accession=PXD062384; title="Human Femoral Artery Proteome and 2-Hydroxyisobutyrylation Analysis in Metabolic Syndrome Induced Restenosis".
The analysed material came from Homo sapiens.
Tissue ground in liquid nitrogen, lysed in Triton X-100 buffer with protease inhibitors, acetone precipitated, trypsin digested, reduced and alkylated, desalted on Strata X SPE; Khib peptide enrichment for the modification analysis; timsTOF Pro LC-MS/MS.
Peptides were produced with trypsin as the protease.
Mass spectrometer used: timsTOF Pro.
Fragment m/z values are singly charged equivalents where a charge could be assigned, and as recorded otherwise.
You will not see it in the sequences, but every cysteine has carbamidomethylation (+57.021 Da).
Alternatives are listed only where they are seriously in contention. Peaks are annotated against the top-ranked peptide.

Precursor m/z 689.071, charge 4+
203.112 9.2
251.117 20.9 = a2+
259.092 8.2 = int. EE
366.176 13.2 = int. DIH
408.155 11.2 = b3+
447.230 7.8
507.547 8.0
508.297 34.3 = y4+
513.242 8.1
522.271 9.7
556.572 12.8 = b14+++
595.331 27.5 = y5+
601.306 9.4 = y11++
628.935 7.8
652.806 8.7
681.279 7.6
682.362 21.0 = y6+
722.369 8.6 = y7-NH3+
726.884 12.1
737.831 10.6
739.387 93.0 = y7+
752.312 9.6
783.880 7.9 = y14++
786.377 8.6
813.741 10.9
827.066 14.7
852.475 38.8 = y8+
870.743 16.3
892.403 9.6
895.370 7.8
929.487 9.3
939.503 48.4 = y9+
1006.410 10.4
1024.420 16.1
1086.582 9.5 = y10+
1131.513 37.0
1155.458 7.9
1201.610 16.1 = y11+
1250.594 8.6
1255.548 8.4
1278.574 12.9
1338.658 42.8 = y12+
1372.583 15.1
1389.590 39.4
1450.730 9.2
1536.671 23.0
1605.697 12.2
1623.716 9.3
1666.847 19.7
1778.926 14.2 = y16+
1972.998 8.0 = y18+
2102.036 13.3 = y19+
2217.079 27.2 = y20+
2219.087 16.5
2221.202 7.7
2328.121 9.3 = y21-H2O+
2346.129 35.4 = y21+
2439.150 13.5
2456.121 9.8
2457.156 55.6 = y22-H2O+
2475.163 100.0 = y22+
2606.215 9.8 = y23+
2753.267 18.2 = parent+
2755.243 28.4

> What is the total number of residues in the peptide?
A total of 24 residues.

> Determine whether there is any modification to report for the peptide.
Yes. Modification entry: deamidation on N5.

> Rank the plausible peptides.
- FMEEN(+0.98)EGHIVDIHDFSLGSSPHVR (probable)

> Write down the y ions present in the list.
y4, y5, y6, y7, y8, y9, y10, y11, y12, y14, y16, y18, y19, y20, y21, y22 and y23.

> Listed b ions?
b3 and b14.